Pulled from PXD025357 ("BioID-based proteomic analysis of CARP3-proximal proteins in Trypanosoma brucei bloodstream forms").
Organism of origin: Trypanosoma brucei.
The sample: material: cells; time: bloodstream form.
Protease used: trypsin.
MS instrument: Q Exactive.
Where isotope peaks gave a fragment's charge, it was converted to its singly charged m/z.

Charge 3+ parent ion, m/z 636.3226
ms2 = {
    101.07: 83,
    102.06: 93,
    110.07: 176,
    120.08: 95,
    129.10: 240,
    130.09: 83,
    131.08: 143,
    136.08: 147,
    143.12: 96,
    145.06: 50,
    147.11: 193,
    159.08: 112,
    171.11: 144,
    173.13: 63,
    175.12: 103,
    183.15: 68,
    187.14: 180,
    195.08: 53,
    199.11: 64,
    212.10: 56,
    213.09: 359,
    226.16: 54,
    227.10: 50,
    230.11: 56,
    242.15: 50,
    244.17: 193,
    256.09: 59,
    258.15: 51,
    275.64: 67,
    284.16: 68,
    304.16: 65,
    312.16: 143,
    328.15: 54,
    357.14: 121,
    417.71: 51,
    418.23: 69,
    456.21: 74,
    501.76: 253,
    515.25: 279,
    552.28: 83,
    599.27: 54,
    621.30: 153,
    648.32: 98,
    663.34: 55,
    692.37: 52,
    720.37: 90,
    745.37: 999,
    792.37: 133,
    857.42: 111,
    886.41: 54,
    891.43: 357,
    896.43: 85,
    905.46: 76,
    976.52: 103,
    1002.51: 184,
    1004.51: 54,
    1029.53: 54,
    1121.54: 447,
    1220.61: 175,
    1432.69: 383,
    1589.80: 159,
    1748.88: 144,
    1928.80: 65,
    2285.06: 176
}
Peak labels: 102.06 is immonium E | 110.07 is immonium H | 129.10 is y1-H2O | 130.09 is y1-NH3 | 131.08 is a2 | 147.11 is y1 | 159.08 is b2 | 258.15 is y2-H2O | 328.15 is TPE internal | 418.23 is y4 | 599.27 is PTEAAE internal | 621.30 is PESVHA internal | 648.32 is y6 | 745.37 is y7 | 1748.88 is y17
Peptide candidates:
* GTPESVHAVNGLPTEAAEK [90%]
Formula: C81H131N23O30
Calculated monoisotopic mass: 1905.9432 Da
Bond coverage: 5 of 18
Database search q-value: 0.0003
Protein match: leucine--tRNA ligase (Tb11.02.1210, Q386D9)
Protein positions: 650-668
Organism: Trypanosoma brucei
Neutral mass: 1905.946 Da